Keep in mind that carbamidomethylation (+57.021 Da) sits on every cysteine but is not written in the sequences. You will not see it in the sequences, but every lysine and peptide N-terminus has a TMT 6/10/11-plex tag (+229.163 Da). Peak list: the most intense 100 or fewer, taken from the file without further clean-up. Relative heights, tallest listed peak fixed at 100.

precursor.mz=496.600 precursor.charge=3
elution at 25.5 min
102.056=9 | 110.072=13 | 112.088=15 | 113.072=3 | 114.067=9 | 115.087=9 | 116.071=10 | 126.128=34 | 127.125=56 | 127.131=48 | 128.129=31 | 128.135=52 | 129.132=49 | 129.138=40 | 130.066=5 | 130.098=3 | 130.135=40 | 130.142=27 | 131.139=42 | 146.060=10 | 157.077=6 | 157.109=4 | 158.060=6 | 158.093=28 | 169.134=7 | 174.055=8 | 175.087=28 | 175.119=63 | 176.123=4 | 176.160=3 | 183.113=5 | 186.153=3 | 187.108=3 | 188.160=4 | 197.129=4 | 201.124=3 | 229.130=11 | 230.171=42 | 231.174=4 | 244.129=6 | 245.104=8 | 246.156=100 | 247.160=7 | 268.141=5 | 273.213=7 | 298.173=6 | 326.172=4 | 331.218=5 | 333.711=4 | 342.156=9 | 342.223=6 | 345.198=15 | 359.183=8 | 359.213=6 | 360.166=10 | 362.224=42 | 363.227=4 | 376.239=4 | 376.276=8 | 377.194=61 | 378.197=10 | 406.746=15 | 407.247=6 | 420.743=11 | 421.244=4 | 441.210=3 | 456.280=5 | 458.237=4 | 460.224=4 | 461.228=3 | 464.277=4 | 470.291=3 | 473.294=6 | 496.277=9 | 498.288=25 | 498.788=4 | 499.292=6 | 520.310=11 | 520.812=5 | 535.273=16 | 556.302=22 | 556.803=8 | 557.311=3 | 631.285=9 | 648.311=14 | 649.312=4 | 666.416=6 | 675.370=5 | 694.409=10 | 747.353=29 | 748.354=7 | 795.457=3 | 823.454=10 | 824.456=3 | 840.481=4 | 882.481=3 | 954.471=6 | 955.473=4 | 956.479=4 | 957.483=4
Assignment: ERPVEVGDW[+15.9949]R
How sure: 90%
Close rivals: -
Theoretical neutral mass: 1486.7731 Da
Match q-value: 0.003
Measured neutral mass: 1486.778 Da
Order taken from the database: R2-E5, V6-D8
Interpreted peaks:
mz,ion
175.119,y1+
377.194,y2+
648.311,y5+
359.213,b1+
840.481,b5+
420.743,b5++
556.302,b8++
157.109,y1-H2O+
158.093,y1-NH3+
359.183,y2-H2O+
360.166,y2-NH3+
631.285,y5-NH3+
498.288,b2-NH3+
298.173,b3-NH3++
694.409,b4-NH3+
823.454,b5-NH3+
331.218,a1+
326.172,int PVE
102.056,imm. E
112.088,imm. R-NH3
230.171,whole tag
126.128,reporter
127.125,reporter
127.131,reporter
128.129,reporter
128.135,reporter
129.132,reporter
129.138,reporter
130.135,reporter
130.142,reporter
131.139,reporter
176.123,y1+ 13C
231.174,whole tag 13C
378.197,y2+ 13C
421.244,b5++ 13C
499.292,b2-NH3+ 13C
556.803,b8++ 13C
649.312,y5+ 13C
824.456,b5-NH3+ 13C

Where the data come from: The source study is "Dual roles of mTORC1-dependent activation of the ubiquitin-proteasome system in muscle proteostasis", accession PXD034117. The sample material stems from Mus musculus. Recorded for this sample: material: skeletal muscle. The proteins were cleaved with trypsin. Instrument used: Q Exactive HF.